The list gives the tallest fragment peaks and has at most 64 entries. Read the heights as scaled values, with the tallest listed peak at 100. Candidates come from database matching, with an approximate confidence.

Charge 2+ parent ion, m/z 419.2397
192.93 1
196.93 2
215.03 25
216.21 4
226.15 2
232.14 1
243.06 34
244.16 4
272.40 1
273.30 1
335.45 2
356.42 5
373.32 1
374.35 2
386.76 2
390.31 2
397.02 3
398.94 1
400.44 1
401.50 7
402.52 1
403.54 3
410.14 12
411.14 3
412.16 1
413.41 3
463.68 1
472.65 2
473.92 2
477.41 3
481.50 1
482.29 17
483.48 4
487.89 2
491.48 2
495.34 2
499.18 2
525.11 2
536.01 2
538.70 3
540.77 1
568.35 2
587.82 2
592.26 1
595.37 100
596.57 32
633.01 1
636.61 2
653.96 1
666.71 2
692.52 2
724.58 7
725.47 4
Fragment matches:
- y4, 482.29
- y5 +L, 595.37
- y6 +E, 724.58
- b2 +LE, 243.06
- b3 +L, 356.42
- a2, 215.03
- precursor-H2O^2, 410.14
- y4 isotope, 483.48
- y5 isotope, 596.57
- y6 isotope, 725.47
ID: LELFTSK (highly likely, 95%)
Formula: C39H64N8O12 | Calculated monoisotopic mass: 836.4644 Da | Precursor error: +0.6 ppm | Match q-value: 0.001 | Neutral mass: 836.465 Da

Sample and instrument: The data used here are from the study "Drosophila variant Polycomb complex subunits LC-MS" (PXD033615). The sample is from Drosophila melanogaster. Affinity purification mass spectrometry of crosslinked Polycomb complex subunits from Drosophila embryo nuclei was used to identify alternative PRC2 forms and variant PRC1 complexes. Tagged bait proteins were purified with BioTAP-XL tandem affinity purification or a split-tag approach that requires two subunits to be tagged at once. The sample: material: embryo nuclear extract; time: 12 to 24 h embryos; treatment: bait Jarid2; genotype: BioTAP-tagged transgenic line; method: BioTAP-XL affinity purification. Digestion of the proteins employed trypsin. The technique used to fragment the peptides was CID. Expect fragment mass errors of up to 0.5 m/z.